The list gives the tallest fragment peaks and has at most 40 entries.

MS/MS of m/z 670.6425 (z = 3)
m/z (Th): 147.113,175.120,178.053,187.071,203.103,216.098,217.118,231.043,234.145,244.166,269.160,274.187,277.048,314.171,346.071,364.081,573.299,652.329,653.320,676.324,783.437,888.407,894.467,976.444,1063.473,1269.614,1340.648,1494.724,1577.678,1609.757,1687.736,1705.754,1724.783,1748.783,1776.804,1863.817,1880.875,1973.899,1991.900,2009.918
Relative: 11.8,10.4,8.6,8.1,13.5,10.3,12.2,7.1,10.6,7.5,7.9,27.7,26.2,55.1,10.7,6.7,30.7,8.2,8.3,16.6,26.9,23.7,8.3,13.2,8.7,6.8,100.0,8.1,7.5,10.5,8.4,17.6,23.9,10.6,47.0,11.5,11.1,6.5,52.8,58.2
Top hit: EGVDDQESLRPSNQQASK with a sodium ion in place of a proton (+21.982 Da); the site is not settled - 0.90
Species: Mus musculus; Precursor neutral mass: 2008.906 Da
Marked peaks:
prec	2009.92
y15	1724.78
b15	1705.75
y2-17	217.12
y1	147.11
b17	1863.82
y17	1880.88
y2	234.15
y14	1609.76
b15-18	1687.74
b2	187.07
y13	1494.72
b14	1577.68

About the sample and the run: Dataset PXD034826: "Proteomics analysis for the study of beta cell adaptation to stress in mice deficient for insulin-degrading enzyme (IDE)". The origin of the sample is Mus musculus. Recorded for this sample: strain: NOD; material: pancreatic islets. Proteolytic enzyme: trypsin. Source instrument: timsTOF. Processing: isotope clusters collapsed and converted to charge 1; other peaks left as measured.